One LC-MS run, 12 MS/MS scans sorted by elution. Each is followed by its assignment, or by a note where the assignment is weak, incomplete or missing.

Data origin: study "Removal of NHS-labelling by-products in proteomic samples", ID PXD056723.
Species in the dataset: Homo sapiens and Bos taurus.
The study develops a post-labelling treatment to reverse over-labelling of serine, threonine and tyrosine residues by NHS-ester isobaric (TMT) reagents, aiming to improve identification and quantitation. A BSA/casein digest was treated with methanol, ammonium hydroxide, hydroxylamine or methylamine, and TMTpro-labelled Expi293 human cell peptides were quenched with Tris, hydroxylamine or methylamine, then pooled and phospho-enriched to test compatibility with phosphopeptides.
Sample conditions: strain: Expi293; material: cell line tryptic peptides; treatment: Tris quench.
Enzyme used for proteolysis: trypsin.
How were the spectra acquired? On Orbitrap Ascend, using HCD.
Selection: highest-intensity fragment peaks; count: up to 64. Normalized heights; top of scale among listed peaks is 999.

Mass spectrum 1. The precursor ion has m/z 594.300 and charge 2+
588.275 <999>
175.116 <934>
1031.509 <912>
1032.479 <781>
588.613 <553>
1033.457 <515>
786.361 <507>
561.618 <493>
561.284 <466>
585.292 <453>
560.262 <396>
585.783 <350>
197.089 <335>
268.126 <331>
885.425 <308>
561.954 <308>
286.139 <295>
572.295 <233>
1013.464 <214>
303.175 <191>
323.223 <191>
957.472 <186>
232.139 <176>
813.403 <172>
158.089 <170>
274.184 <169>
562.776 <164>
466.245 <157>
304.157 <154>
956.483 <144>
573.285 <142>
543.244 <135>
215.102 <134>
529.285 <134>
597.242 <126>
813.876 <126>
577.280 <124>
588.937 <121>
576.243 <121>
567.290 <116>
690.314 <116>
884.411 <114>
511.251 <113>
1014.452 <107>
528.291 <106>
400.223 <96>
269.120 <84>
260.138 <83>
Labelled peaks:
mz,ion
175.116,y1+ +R
232.139,y2+ +G
303.175,y3+ +A
560.262,y5+ +PC(+57.02)
215.102,b2+ +(+42.01)-AT
286.139,b3+ +A
885.425,b8+
1013.464,b10+ +AG
158.089,y1-NH3+
543.244,y5-NH3+
786.361,y7-NH3+
956.483,y9-NH3+
197.089,b2-H2O+
268.126,b3-H2O+
585.292,precursor-H2O++
585.783,precursor-NH3++
Interpretation: (+42.01)-ATAVSRPC(+57.02)AGR (50%); else other (50%)
Neutral mass: 1186.585 Da

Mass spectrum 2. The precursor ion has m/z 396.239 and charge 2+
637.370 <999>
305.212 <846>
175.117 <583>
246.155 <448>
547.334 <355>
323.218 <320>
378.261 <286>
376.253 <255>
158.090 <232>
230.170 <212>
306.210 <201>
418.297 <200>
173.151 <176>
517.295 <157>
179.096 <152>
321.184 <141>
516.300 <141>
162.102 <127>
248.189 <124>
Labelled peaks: none made
Interpretation: no confident match
Neutral mass: 790.463 Da

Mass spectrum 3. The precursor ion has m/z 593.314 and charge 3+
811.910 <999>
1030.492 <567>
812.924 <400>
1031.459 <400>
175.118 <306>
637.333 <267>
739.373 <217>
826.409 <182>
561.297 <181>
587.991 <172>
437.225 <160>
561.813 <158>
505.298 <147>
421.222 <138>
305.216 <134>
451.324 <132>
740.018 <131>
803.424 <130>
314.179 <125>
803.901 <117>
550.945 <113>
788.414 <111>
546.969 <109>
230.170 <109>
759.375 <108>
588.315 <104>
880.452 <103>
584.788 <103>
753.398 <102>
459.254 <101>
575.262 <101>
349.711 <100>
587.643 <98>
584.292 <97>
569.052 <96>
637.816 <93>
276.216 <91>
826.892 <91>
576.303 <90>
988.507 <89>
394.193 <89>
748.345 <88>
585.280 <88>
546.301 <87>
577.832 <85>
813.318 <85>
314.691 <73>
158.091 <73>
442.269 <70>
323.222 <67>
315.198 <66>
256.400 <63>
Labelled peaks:
mz,ion
175.118,y1+ +R
588.315,y5+
788.414,y7+ +LS
988.507,y9+ +AE
637.333,y11++ +ER
505.298,b2+ +(+304.21)-AE
158.091,y1-NH3+
587.643,precursor-NH3+++
305.216,intact tag
Interpretation: (+304.21)-AEERAELSEGQVR (35%); else other (65%)
Neutral mass: 1776.920 Da

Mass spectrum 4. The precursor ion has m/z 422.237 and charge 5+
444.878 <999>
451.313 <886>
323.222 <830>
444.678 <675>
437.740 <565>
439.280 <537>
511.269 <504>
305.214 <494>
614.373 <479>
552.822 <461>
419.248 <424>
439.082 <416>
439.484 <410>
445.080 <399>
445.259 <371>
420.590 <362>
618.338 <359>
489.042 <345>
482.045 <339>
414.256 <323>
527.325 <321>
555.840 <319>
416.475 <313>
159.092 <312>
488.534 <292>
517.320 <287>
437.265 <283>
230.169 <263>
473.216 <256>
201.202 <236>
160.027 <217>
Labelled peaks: none made
Interpretation: no reliable match
Neutral mass: 2106.149 Da

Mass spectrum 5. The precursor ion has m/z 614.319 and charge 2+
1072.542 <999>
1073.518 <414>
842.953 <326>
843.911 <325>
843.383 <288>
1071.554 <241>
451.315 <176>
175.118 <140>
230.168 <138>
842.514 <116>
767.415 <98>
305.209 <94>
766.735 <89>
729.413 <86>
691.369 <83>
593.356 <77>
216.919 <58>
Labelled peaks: none made
Interpretation: unknown
Neutral mass: 1226.623 Da

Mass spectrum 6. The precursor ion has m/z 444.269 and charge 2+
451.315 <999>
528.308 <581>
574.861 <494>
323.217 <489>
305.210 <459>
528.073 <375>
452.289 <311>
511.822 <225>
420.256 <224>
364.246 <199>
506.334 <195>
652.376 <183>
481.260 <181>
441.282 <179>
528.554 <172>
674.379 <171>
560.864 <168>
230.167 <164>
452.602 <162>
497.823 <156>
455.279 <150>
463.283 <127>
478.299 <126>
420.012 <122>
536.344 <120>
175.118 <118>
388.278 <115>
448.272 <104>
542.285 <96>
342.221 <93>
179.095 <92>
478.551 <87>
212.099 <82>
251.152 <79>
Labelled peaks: none made
Interpretation: not identified
Neutral mass: 886.523 Da

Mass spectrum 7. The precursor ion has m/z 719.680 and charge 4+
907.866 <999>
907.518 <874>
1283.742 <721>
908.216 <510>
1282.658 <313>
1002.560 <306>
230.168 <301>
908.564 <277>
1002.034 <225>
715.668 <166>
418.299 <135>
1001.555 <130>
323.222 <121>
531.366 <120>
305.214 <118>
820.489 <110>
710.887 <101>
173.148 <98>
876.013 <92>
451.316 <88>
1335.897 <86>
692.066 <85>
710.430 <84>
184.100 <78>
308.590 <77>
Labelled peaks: none made
Interpretation: unassigned
Neutral mass: 2874.691 Da

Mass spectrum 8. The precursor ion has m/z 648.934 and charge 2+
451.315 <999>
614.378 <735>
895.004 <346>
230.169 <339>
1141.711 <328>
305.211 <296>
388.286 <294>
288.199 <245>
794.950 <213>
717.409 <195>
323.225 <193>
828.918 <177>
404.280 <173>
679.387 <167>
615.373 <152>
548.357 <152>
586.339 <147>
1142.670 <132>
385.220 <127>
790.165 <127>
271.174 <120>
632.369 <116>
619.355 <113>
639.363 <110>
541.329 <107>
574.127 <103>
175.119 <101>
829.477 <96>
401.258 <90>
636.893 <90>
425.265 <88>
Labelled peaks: none made
Interpretation: unknown
Neutral mass: 1295.853 Da

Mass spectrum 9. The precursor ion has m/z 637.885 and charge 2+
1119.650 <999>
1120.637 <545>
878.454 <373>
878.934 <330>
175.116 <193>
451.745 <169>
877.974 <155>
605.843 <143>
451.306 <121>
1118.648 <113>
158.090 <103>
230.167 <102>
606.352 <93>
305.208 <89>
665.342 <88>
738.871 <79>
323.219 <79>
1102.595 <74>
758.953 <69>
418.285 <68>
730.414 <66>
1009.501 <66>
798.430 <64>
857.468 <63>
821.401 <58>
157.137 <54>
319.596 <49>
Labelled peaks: none made
Interpretation: none found
Neutral mass: 1273.755 Da

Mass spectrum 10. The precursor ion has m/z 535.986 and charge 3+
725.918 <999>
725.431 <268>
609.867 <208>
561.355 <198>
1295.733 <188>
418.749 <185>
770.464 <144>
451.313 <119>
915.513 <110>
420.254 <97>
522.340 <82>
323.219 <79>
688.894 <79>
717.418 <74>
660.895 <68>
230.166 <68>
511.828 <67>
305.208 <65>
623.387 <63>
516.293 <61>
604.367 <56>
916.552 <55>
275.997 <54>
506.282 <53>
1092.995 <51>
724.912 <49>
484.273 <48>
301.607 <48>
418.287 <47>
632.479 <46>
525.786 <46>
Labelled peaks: none made
Interpretation: unidentified
Neutral mass: 1604.936 Da

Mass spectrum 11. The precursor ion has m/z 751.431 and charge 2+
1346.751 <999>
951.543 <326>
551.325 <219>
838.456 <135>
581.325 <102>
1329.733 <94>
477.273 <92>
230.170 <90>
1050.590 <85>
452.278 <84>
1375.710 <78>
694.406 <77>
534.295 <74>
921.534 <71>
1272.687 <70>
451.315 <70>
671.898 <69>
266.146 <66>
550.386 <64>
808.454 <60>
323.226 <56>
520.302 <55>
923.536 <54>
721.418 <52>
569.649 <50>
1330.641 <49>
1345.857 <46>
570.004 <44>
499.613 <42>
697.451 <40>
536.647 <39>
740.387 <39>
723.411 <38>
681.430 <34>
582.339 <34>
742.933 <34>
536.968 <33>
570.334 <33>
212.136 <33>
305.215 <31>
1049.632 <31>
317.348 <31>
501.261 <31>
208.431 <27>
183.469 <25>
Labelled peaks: none made
Interpretation: no peptide assigned
Neutral mass: 1500.847 Da

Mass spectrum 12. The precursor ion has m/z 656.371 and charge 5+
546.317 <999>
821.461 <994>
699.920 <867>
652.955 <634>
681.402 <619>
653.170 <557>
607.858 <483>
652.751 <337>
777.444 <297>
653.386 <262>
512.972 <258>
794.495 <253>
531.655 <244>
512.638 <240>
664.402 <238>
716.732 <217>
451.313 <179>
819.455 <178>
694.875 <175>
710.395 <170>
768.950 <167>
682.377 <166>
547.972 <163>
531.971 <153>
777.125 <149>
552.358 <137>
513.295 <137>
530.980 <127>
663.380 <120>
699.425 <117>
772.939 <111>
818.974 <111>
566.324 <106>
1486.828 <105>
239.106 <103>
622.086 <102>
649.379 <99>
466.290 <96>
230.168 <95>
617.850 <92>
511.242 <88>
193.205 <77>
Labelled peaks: none made
Interpretation: unidentified
Neutral mass: 3276.819 Da